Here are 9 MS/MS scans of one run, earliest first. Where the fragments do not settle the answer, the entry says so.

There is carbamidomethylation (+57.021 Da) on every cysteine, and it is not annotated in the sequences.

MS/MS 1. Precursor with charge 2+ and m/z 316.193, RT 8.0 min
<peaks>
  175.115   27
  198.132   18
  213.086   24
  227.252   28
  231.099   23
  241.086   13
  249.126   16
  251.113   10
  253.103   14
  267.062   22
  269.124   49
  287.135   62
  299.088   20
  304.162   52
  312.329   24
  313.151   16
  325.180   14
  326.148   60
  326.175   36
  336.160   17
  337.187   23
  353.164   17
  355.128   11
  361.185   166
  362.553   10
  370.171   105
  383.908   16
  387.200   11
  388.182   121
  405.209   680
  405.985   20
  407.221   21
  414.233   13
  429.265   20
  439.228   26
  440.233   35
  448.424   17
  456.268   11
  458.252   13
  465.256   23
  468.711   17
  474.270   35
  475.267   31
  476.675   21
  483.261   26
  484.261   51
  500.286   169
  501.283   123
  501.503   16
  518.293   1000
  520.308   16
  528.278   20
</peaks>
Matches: no peptide assigned

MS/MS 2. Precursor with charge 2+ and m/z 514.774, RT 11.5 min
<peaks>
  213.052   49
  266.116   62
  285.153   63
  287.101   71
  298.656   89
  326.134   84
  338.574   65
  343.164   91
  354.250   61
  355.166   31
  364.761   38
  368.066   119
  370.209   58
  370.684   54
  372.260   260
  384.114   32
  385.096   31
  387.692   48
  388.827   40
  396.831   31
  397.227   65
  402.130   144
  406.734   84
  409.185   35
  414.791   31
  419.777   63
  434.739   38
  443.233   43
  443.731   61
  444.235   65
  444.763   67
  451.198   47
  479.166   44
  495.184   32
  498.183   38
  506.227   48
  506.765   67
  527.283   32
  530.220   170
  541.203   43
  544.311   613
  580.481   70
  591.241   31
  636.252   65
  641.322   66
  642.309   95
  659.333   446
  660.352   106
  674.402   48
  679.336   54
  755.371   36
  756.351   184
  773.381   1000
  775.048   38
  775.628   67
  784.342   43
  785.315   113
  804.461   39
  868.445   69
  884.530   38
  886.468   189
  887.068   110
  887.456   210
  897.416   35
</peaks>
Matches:
- AALGGEQNLR [0.30]
- another sequence or form [0.70]
Matched peaks: y7 (773.38); y8 (886.47); b5 (370.21); y5-17 (642.31); y7-18 (755.37); y7-17 (756.35); y8-18^2 (434.74)

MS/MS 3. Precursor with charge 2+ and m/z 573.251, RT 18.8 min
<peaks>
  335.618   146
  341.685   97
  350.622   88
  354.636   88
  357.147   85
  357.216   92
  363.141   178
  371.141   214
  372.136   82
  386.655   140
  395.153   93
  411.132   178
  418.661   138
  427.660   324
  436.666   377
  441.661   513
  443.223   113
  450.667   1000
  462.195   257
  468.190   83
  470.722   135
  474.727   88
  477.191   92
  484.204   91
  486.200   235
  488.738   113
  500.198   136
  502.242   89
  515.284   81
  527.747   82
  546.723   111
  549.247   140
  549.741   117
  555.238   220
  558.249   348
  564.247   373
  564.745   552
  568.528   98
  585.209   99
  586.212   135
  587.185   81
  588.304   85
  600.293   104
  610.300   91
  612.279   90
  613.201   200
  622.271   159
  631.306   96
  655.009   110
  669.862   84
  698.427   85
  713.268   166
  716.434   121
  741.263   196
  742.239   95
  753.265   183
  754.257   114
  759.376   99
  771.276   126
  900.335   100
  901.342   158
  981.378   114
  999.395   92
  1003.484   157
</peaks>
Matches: not identified

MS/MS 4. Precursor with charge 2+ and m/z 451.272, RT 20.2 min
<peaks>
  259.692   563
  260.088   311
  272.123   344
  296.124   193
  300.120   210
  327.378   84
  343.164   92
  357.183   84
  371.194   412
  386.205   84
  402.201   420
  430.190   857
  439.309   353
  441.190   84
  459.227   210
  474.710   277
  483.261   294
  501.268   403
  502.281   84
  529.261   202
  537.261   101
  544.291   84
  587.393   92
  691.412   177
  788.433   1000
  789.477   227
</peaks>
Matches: unidentified

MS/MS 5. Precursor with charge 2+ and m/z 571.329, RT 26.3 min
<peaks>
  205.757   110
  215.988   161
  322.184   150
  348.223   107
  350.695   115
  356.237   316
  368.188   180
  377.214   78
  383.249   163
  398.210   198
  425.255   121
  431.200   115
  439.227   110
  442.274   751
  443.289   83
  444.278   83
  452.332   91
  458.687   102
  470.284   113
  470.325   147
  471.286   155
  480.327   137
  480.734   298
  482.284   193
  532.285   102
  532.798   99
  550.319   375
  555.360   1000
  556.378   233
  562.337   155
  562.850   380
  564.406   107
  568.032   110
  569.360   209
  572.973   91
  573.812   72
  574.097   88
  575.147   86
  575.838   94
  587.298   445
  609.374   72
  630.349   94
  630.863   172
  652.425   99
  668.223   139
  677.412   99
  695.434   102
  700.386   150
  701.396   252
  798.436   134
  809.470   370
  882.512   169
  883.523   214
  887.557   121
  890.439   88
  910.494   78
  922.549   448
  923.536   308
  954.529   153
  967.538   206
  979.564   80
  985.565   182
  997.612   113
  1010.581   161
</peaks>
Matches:
- AMLDRIPLGR [0.70]
- another sequence or form [0.30]
Matched peaks: y4 (442.27); y5 (555.36); y6^2 (356.24); y8^2 (470.28); b4 (431.20); b5 (587.30); b6 (700.39); b6^2 (350.70); b9 (967.54); y4-17 (425.26); y7-17 (809.47); y8-17 (922.55); internal RIPL (480.33)

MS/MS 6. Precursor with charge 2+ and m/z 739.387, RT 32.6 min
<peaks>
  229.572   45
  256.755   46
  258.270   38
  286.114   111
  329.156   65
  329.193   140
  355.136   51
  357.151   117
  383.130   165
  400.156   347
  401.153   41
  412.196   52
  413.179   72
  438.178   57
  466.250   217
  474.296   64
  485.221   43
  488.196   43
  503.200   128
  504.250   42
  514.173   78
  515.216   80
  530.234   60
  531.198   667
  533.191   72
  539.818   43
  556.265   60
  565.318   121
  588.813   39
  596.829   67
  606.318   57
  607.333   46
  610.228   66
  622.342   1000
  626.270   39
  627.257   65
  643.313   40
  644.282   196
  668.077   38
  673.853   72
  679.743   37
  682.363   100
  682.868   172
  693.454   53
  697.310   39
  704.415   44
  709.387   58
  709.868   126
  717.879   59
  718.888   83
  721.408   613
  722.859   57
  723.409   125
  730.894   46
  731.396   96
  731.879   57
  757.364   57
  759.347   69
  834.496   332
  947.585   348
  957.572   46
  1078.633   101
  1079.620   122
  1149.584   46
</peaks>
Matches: no reliable match

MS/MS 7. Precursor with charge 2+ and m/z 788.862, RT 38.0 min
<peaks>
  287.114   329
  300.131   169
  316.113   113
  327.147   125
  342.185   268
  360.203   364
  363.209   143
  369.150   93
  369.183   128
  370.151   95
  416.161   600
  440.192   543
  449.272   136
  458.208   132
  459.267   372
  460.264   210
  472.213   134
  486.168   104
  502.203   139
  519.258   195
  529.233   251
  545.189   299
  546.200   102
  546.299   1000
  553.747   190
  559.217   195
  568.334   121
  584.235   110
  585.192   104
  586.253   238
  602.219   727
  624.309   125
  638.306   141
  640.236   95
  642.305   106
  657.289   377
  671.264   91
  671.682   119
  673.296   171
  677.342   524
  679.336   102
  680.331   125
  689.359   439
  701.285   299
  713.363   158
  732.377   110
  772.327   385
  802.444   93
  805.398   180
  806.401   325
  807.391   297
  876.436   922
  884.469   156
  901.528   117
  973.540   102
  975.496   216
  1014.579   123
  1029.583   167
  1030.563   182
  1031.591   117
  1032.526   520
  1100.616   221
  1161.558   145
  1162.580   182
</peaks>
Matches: no confident match

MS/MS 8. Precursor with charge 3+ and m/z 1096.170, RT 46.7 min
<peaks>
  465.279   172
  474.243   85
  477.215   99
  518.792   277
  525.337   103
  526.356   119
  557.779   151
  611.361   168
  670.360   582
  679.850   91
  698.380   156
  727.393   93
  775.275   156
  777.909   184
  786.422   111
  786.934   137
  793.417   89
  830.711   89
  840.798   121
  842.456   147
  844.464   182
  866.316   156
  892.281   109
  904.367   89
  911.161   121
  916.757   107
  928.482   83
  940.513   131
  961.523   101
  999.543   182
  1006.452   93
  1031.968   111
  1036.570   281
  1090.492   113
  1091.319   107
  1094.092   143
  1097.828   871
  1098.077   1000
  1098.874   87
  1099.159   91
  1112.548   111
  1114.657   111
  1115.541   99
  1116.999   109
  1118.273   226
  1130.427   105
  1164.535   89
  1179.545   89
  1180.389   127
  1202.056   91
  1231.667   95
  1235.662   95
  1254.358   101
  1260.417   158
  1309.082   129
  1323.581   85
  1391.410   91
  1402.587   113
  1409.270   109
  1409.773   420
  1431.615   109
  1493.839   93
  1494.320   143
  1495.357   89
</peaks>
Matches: no peptide assigned

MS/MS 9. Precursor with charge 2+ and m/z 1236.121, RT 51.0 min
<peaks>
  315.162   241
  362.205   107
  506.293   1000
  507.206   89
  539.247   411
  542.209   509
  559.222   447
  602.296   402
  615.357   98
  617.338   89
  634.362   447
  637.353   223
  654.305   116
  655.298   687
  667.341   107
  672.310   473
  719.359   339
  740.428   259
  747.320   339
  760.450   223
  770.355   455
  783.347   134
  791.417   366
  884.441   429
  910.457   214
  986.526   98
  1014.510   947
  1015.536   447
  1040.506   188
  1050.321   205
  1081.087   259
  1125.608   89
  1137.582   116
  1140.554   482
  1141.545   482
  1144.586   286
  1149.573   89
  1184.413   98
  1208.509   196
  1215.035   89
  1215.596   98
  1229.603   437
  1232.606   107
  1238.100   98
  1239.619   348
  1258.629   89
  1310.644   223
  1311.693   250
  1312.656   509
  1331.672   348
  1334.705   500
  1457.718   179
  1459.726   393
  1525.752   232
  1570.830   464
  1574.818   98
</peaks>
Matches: no peptide assigned

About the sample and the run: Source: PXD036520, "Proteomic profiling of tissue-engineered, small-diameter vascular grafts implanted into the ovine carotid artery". The sample was obtained from Ovis aries. Enzyme: trypsin. Instrument used: timsTOF Pro.